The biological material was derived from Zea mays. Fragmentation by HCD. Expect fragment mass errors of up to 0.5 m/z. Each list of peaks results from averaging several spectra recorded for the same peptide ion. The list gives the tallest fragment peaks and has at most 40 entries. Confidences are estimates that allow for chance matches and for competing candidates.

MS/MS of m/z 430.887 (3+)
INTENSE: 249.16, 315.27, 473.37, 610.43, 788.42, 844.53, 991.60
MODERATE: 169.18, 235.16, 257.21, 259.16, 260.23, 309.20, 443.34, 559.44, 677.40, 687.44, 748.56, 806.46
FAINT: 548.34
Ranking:
  VAEFSFHGTPAK 0.90
Elemental formula: C60H87N15O17 | Monoisotopic mass: 1289.6404 Da | Matched intensity: 57%
Fragment ions: y3 = 315.27 | y5 = 473.37 | y6 = 610.43 | y8 = 844.53 | y9 = 991.60